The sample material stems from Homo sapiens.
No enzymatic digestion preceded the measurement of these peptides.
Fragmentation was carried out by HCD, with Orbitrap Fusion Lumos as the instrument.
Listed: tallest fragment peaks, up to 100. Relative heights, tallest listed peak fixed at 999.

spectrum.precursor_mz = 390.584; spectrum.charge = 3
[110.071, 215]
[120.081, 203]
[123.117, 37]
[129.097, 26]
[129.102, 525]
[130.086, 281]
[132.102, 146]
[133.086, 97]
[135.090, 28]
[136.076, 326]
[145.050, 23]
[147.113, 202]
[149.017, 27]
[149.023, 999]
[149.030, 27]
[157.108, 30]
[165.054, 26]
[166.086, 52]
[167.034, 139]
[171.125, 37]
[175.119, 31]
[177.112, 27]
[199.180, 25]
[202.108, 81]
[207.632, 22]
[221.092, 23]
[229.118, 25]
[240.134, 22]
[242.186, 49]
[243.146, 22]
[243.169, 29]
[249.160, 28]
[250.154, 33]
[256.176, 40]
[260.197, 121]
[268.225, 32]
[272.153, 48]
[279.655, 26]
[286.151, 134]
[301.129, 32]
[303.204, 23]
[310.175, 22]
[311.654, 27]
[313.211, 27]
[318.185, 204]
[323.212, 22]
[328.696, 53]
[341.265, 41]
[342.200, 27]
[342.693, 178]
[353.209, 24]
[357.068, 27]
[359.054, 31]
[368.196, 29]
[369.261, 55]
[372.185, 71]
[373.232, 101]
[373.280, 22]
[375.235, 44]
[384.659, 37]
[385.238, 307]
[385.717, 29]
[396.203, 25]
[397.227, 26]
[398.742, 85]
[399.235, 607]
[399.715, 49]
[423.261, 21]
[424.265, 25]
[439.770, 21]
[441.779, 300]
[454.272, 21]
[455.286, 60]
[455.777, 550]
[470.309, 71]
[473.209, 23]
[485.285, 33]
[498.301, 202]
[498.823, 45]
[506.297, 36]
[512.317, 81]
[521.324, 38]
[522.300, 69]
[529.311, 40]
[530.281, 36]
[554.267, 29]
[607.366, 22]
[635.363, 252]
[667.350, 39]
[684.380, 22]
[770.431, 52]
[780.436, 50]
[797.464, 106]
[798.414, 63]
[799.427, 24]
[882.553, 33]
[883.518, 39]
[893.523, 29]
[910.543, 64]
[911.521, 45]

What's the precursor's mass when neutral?
M = (m/z − 1.00728) × 3 = 1168.730 Da.

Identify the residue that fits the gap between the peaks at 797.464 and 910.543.
For a gap of 113.079, the match is leucine or isoleucine (L/I), with residue mass 113.084.

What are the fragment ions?
147.11 = y1, 260.20 = y2, 373.28 = y3, 313.21 = b2, 157.11 = b2++, 286.15 = b4++, 684.38 = b5, 342.69 = b5++, 797.46 = b6, 399.24 = b6++, 910.54 = b7, 455.78 = b7++, 512.32 = b8++, 129.10 = y1-H2O, 130.09 = y1-NH3, 242.19 = y2-H2O, 243.17 = y2-NH3, 554.27 = b4-NH3, 667.35 = b5-NH3, 780.44 = b6-NH3, 893.52 = b7-NH3, 882.55 = a7

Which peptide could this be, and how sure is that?
RREELLLLK
Chance of being right: 0.99